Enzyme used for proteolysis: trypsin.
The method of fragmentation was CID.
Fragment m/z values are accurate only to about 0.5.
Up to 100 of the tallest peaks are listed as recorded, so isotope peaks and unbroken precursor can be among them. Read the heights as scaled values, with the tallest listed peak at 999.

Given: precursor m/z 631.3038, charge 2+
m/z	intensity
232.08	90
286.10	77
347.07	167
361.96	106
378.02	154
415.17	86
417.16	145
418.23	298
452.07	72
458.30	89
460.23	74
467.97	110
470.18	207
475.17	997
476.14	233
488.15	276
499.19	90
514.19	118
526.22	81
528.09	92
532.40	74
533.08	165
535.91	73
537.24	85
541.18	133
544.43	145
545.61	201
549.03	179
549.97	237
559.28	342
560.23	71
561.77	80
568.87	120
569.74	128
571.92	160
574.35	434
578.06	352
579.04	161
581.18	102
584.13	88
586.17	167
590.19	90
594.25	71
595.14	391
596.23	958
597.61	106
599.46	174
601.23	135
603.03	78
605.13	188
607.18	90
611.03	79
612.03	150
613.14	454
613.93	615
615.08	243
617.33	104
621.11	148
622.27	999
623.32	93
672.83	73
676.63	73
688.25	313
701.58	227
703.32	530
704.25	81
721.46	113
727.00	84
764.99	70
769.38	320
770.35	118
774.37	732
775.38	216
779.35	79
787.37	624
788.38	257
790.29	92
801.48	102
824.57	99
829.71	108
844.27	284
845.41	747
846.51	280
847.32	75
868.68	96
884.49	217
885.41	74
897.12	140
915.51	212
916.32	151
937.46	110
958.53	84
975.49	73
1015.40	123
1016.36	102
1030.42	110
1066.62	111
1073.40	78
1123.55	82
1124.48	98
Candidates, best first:
1. TSDLAAEVGADGR | 0.99
PTMs: none; Explained intensity: 47%; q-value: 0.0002; Order not fixed by the main ion series: T1-S2, G12-R13
Marked peaks: y(2) at 232.08, b(3)-H2O at 286.10, y(3) at 347.07, b(4) at 417.16, y(4) at 418.23, a(5) at 460.23, b(5)-H2O at 470.18, y(5) at 475.17, y(5) isotope at 476.14, b(5) at 488.15, y(11) 2+ at 537.24, b(6) at 559.28, b(6) isotope at 560.23, y(6) at 574.35, precursor-H2O 2+ at 622.27, b(7) at 688.25, y(7) at 703.32, y(7) isotope at 704.25, b(8)-H2O at 769.38, b(8)-H2O isotope at 770.35, y(8) at 774.37, y(8) isotope at 775.38, b(8) at 787.37, b(8) isotope at 788.38, y(9) at 845.41, y(9) isotope at 846.51, b(10) at 915.51, b(10) isotope at 916.32, y(10) at 958.53, b(11) at 1030.42, y(11) at 1073.40